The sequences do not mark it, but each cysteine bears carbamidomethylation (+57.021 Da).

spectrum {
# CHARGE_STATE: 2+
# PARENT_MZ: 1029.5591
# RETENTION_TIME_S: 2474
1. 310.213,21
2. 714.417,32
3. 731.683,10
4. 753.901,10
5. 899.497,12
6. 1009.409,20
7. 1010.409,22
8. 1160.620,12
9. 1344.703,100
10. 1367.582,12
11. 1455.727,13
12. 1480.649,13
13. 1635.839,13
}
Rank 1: LPVIYQPSPDNSISLISSK
Est. probability: 60%
Lower-ranked matches: nothing close
Measured neutral mass: 2057.104 Da
Peak labels: y11 (1160.620) | y13 (1344.703) | y15 (1635.839) | b3 (310.213) | b6 (714.417) | y14-NH3 (1455.727)

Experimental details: Sampled organism(s): Ferrimicrobium acidiphilum DSM 19497. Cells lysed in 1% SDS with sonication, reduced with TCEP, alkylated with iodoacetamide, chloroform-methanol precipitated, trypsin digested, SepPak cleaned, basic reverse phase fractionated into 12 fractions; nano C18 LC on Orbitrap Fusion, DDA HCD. The sample: strain: DSM 19497; material: cells. Digestion of the proteins employed trypsin. The measurements used Orbitrap Fusion as the mass spectrometer and HCD for fragmentation.